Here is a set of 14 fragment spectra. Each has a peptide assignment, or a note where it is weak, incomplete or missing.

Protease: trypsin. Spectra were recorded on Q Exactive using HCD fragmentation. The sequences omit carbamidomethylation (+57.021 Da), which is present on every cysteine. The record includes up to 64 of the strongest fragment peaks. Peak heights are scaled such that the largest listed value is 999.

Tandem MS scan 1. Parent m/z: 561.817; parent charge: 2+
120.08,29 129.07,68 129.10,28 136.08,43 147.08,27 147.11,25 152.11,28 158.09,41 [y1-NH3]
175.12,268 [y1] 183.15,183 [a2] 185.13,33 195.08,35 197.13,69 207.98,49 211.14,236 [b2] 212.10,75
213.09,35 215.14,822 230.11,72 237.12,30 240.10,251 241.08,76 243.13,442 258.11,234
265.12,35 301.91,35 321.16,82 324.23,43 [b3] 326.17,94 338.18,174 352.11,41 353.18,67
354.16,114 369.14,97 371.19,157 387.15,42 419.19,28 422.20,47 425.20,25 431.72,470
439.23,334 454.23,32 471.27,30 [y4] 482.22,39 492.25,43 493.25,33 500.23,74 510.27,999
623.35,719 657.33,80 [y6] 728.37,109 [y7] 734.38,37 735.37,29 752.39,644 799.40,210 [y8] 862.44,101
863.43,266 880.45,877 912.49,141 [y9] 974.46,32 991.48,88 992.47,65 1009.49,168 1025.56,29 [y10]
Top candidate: PLIAAGEQPAR 90%

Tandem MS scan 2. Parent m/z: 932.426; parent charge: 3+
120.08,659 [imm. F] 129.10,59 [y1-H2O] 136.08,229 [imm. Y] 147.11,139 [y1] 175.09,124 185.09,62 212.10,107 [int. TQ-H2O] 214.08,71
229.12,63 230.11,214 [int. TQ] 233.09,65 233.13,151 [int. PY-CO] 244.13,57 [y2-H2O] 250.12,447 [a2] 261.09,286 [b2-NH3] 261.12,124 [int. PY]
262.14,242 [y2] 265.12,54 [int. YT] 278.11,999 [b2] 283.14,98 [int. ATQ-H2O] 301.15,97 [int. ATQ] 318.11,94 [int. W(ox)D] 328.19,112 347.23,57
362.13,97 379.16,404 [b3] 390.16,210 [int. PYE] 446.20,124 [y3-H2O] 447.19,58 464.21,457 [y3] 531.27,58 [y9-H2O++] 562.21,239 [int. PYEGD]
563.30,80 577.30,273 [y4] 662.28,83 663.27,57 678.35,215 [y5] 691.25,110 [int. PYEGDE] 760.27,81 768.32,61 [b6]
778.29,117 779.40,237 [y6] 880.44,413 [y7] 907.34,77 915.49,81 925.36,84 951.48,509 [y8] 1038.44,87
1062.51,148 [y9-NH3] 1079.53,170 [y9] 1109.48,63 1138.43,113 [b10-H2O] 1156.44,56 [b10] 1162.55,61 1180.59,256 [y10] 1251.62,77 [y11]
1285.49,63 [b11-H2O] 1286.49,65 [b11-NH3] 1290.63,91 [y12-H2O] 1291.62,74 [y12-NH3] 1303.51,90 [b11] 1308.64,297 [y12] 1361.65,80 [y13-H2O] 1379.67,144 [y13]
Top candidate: NYTPYEGDESFLAGATQATTTLW(ox)DK 90%

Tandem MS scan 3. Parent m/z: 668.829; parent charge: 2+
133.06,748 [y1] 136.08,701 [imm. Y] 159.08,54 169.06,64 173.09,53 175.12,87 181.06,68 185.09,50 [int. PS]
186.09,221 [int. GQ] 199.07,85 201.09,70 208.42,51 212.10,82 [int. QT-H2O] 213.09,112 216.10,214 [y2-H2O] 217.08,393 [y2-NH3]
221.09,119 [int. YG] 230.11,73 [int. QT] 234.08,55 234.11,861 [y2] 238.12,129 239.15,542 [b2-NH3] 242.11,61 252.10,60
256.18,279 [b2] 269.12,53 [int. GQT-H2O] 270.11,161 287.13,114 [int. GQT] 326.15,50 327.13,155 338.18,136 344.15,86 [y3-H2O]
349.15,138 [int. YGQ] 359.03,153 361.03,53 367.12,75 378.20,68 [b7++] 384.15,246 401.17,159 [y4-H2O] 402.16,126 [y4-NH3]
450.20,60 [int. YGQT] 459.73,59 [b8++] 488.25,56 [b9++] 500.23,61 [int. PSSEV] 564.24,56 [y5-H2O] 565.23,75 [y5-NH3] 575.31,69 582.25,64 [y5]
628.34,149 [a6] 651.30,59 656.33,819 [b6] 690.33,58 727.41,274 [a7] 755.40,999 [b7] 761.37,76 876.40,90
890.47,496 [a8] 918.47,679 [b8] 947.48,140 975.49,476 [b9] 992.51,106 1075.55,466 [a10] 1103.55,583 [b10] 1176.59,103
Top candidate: VRPSSEVYGQTN 99%

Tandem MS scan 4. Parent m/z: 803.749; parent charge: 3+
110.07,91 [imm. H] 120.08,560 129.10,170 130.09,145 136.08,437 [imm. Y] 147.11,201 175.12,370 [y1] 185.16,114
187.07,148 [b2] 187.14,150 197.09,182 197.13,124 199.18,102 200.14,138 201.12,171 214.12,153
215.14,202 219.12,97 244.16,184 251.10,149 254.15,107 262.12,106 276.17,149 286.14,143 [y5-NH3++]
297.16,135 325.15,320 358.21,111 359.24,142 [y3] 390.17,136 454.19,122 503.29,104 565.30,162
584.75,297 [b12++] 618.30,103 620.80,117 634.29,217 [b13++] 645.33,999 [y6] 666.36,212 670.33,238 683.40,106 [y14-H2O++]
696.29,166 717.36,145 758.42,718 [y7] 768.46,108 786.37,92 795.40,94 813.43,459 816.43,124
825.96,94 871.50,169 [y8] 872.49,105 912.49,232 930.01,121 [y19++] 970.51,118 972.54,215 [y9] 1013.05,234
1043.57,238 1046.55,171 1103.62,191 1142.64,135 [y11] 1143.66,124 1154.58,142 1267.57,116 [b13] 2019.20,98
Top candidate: AN(deam)YSNPPSHGAAVVATILGNDALR 85%

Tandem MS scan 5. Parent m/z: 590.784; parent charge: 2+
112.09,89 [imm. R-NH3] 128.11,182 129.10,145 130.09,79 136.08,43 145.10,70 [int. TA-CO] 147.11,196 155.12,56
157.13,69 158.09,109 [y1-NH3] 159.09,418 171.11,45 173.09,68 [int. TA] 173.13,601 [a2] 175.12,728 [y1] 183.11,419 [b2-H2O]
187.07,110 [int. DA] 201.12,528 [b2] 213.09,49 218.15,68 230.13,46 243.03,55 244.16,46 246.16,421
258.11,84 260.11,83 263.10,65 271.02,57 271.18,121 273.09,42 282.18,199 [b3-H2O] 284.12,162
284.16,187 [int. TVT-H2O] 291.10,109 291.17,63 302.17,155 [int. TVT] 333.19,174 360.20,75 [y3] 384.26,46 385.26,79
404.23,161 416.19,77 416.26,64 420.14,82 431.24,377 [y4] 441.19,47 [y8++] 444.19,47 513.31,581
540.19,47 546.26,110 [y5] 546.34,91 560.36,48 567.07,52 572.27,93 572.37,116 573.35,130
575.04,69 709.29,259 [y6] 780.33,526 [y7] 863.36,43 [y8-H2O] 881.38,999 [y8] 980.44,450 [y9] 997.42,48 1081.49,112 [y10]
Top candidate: VTVTAM(diox)DAGQR 90%

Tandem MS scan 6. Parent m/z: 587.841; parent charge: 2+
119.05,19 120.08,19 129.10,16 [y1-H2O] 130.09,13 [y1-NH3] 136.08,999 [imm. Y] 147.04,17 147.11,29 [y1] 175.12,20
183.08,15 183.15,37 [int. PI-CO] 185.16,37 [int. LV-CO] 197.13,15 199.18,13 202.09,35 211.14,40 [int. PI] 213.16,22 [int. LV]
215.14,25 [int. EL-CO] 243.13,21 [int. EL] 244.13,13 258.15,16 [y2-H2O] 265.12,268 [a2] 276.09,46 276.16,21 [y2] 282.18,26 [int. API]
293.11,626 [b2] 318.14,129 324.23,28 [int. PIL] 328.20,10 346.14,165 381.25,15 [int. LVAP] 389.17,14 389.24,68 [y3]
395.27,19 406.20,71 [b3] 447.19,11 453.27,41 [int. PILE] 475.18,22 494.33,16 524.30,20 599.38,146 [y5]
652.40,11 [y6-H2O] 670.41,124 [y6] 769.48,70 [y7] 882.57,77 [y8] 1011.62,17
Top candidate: YELVAPILEK 99%

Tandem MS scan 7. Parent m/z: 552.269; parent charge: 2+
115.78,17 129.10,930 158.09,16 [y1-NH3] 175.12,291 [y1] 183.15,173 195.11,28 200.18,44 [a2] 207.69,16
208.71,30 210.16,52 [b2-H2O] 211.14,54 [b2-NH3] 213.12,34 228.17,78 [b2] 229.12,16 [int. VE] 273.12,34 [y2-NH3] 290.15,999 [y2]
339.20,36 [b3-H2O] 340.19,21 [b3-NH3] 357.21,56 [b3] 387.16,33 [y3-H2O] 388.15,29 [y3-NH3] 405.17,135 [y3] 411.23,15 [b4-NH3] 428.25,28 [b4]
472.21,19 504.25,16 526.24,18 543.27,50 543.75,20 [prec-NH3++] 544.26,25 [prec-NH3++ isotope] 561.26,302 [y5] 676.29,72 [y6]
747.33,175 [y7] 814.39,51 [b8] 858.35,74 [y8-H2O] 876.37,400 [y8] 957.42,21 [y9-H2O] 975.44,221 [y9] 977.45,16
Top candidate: KVEADGVN(deam)DR 99%

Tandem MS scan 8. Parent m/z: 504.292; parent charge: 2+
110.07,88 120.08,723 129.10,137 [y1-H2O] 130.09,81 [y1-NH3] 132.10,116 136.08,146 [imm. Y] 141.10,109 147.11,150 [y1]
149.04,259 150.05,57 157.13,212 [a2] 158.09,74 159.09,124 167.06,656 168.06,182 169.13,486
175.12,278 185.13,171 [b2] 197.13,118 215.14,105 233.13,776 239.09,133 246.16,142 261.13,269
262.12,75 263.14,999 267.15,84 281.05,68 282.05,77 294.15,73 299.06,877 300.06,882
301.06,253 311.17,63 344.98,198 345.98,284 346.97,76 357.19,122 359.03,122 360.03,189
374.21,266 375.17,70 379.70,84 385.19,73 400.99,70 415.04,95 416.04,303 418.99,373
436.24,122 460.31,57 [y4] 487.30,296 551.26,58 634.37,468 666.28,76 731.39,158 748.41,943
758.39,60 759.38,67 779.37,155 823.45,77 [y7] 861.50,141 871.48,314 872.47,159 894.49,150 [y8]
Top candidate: IAEAYSLLK 70%

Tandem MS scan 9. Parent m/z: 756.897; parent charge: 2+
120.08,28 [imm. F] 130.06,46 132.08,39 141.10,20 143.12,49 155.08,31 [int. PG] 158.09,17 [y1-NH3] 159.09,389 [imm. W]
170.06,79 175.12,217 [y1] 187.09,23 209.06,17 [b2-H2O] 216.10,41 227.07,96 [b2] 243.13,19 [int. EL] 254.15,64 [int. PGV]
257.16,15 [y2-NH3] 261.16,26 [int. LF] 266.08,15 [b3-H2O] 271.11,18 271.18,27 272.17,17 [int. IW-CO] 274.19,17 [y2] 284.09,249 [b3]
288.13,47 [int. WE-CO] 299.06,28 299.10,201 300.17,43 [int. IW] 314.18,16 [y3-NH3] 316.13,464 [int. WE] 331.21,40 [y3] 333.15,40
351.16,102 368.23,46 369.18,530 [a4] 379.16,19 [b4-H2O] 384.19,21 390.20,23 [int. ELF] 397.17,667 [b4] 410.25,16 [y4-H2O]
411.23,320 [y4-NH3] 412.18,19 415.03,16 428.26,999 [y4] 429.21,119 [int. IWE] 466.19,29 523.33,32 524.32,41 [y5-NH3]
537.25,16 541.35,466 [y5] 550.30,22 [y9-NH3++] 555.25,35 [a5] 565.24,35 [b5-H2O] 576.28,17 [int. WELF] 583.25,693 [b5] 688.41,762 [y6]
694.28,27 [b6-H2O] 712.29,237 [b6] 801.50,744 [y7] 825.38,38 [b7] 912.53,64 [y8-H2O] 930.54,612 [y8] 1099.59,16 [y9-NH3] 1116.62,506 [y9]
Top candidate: EN(-nh3)GIWELFLPGVR 75%

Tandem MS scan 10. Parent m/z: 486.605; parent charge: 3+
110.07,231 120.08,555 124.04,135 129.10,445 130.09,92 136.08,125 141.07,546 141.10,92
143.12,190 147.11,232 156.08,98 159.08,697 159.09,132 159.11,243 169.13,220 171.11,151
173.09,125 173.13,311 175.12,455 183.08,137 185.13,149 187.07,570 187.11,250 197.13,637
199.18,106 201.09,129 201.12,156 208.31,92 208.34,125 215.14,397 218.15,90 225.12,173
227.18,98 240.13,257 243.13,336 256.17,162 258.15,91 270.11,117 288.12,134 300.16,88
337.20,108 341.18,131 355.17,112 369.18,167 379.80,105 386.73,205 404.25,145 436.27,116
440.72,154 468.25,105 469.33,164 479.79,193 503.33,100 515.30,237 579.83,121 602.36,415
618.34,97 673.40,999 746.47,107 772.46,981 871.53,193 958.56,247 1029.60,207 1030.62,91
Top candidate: none found

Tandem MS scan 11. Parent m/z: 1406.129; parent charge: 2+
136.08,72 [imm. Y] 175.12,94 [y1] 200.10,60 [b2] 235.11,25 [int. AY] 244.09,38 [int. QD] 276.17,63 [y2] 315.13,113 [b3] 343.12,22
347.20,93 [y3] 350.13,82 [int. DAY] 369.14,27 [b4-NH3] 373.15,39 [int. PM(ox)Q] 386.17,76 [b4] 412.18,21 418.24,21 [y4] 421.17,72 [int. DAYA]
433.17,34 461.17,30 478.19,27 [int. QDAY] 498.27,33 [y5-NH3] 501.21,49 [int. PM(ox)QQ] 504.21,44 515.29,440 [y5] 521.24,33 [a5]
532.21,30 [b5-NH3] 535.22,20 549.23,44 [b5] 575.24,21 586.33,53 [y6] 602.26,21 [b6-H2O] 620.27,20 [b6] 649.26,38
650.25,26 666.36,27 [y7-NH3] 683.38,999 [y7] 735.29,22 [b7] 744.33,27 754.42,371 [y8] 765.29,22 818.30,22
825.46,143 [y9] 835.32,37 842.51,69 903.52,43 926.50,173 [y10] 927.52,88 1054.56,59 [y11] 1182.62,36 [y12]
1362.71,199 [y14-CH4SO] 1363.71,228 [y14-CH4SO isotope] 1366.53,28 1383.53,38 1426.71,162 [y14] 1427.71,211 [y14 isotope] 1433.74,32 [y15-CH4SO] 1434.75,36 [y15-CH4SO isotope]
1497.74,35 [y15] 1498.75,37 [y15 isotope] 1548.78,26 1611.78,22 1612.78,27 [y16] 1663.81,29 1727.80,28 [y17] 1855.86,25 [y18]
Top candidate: AQDAYADGYQDN(deam)APM(ox)QQTAAPAPAATR selected as M+1 80%; AQDAYADGYQDNAPM(ox)QQTAAPAPAATR selected as M+2 10%
A deamidated peptide is hard to tell from a heavier isotope of the unmodified one.

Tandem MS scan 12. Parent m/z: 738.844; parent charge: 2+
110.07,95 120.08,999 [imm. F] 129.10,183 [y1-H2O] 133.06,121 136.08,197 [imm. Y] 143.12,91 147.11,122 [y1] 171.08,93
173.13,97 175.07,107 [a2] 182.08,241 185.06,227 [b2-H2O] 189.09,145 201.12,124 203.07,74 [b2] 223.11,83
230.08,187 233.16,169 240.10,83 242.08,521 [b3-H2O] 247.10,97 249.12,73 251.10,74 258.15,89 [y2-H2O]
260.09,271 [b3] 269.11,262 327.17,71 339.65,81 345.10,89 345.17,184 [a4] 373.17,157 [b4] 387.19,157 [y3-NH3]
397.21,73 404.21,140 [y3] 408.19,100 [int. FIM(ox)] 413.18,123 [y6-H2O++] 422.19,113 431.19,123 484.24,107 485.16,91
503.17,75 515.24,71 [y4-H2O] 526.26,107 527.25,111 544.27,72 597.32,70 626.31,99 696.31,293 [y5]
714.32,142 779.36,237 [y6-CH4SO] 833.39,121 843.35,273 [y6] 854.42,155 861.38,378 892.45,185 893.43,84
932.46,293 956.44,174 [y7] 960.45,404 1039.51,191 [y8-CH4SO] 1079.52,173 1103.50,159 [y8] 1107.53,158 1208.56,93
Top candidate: DSGLFIM(ox)YEQEK selected as M+1 99%

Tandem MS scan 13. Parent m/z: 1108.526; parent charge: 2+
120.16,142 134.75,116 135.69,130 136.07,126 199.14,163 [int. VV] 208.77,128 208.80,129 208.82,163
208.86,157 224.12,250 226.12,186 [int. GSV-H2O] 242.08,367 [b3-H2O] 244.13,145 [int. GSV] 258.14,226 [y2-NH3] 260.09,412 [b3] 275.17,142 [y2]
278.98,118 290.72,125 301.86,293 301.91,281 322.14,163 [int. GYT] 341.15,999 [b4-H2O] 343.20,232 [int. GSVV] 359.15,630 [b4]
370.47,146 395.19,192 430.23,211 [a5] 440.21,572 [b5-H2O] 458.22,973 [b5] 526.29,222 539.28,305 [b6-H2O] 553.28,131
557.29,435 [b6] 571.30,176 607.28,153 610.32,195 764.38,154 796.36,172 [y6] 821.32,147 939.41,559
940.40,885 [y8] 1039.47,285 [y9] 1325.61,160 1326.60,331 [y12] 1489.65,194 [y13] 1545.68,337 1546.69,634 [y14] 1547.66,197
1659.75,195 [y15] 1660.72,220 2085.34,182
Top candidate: DGSVVVLGYTDAVGSDQYN(deam)QK 90%; DGSVVVLGYTDAVGSDQ(deam)YNQK 5%
Positional isomers that this scan does not fully resolve.

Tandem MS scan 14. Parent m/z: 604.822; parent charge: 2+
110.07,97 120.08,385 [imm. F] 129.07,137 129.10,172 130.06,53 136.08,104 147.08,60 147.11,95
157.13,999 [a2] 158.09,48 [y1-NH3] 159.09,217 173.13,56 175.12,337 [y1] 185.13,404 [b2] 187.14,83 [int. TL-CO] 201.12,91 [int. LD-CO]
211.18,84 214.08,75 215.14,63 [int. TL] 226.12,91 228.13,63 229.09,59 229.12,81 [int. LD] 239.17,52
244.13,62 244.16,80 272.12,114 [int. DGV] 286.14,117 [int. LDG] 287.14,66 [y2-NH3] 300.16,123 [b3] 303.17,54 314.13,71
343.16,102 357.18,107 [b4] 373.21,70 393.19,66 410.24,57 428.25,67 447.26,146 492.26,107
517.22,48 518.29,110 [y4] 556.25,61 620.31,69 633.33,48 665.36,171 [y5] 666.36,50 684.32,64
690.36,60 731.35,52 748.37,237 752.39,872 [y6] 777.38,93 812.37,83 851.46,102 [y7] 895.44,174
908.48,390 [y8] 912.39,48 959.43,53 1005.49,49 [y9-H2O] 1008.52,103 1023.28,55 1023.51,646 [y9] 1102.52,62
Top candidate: ALDGVSFTLER selected as M+1 99%